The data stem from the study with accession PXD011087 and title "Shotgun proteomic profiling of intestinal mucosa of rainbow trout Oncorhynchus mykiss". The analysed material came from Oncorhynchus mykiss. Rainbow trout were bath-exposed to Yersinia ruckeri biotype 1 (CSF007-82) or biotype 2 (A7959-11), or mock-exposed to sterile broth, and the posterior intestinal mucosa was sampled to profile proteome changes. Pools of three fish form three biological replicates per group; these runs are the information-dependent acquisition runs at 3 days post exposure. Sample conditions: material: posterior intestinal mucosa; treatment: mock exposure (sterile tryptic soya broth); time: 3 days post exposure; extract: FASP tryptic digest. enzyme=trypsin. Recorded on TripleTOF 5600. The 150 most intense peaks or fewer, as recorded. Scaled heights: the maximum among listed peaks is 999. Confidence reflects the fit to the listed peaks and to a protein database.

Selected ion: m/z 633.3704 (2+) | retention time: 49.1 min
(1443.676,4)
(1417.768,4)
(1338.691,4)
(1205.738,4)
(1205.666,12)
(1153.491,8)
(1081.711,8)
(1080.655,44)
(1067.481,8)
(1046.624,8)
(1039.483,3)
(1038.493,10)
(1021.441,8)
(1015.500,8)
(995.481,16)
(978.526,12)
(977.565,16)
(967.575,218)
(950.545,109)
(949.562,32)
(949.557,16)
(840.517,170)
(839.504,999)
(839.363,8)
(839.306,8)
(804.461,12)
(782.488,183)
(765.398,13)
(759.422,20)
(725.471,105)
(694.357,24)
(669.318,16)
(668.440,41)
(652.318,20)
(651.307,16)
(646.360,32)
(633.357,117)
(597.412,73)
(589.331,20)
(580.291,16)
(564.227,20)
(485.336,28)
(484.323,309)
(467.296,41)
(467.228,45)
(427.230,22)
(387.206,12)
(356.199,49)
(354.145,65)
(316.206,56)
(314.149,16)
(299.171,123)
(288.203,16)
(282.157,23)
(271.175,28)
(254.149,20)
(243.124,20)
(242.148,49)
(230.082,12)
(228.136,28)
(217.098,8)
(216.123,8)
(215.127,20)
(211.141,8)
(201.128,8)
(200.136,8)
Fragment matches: 288.203 y2 +IR, 484.323 y4 +PV, 597.412 y5 +I, 668.440 y6 +A, 725.471 y7 +G, 782.488 y8 +G, 839.504 y9 +G, 967.575 y10 +Q, 1080.655 y11 +L, 299.171 b3 +ANL, 427.230 b4 +Q, 978.526 b11, 467.296 y4-NH3, 950.545 y10-NH3, 589.331 y12-NH3^2+, 467.228 b5-NH3, 580.291 b7-H2O, 652.318 b8-NH3, 765.398 b9-NH3, 271.175 a3, 228.136 internal-NL, 242.148 internal-LQ
Rank 1: ANLQGGGAIPVIR (prob. 99%)
Modified residues: none
Chemical formula: C55H96N18O16
Backbone bonds with an ion: 9 of 12
Protein match: Nidogen 1 (nid1a, A0A8C7NN62)
Location: 971-983
Protein's organism: Oncorhynchus mykiss
Measured neutral mass: 1264.726 Da